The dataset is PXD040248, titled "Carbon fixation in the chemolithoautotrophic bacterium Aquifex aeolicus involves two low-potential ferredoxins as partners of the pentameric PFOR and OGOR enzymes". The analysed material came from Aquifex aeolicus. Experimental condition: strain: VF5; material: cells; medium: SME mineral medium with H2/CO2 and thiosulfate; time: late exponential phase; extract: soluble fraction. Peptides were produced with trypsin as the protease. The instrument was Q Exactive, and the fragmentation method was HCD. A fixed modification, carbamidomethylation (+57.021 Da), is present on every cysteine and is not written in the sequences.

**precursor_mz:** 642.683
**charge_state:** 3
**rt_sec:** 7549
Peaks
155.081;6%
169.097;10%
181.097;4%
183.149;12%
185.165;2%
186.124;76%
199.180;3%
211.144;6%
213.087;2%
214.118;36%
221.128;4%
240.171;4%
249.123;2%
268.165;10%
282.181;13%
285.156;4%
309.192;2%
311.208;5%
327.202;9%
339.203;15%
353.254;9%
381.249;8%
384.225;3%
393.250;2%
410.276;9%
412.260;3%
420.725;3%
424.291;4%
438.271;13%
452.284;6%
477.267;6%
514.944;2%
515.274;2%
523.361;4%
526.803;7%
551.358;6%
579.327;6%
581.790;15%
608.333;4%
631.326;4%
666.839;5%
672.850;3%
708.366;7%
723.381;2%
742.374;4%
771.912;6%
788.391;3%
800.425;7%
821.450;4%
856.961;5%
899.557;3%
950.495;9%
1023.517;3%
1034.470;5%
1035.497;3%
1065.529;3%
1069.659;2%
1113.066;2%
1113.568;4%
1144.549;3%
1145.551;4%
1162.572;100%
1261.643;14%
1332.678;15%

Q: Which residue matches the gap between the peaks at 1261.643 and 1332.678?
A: Taking the difference yields 71.035, in agreement with alanine (A), residue mass 71.037.

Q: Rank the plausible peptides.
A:
* NVLGPIAVPDEIEFREK [0.99]

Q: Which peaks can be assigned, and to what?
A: y4 (579.327); y5 (708.366); y6 (821.450); y7 (950.495); y8 (1065.529); y9 (1162.572); y9 2+ (581.790); y10 (1261.643); y10 2+ (631.326); y11 (1332.678); y11 2+ (666.839); y12 2+ (723.381); y13 2+ (771.912); y14 2+ (800.425); y15 2+ (856.961); b2 (214.118); b3 (327.202); b4 (384.225); y9-NH3 (1145.551); b3-H2O (309.192); a2 (186.124); GP internal (155.081); PI-CO internal (183.149); PI internal (211.144); PD internal (213.087); LGP internal (268.165); PIA internal (282.181); GPIA internal (339.203); LGPI internal (381.249)

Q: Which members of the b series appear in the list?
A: b2, b3 and b4.

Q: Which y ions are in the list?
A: y4, y5, y6, y7, y8, y9, y10, y11, y12, y13, y14 and y15.